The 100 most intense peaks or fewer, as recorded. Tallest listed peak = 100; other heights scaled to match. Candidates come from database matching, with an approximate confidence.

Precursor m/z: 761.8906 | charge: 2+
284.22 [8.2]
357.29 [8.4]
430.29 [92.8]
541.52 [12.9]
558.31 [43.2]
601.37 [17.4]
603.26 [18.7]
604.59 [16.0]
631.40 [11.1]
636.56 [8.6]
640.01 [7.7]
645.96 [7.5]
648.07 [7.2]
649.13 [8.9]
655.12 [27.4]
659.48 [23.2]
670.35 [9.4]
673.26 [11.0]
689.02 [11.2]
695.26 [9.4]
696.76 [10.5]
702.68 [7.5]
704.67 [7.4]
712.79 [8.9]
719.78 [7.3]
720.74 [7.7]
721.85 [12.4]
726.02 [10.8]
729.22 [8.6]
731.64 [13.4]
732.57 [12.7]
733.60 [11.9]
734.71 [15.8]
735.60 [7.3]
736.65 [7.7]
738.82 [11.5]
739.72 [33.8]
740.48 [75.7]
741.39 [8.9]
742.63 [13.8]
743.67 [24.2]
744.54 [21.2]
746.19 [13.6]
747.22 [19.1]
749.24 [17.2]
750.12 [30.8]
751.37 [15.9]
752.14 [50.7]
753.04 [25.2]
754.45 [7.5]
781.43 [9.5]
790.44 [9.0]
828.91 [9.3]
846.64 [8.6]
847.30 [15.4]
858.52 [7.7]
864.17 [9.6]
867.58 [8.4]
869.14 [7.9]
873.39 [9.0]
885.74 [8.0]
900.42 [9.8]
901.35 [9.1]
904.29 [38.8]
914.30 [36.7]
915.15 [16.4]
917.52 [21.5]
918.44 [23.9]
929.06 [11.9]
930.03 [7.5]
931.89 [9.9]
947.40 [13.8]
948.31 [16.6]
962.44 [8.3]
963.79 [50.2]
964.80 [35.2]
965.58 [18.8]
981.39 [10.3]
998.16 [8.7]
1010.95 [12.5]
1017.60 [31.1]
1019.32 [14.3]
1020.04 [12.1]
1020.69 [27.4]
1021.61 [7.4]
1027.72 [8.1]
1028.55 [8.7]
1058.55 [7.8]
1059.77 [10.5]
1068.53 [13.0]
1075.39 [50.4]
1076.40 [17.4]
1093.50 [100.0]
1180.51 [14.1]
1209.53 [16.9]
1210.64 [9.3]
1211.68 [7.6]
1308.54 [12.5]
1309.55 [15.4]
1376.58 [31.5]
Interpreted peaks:
y3	430.29
y4	558.31
y5	659.48
y6	790.44
y7	904.29
y8	1017.60
y9	1180.51
b10	1093.50
b12	1376.58
b6-H2O	601.37
b9-H2O	947.40
Top hit: ASIAYLNMTQPWK
P(correct): 99%
Chemical formula: C70H107N17O19S | Calculated monoisotopic mass: 1521.7650 Da | Mass error: +1.1 ppm | Intensity explained: 24% | Measured neutral mass: 1521.767 Da | Order taken from the database: A1-A4, P11-W12

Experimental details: The study's record names Bathymodiolus thermophilus and Bathymodiolus azoricus. The sample: material: gill tissue. The proteins underwent trypsin digestion. MS2 resolution: low (0.5 m/z tolerance).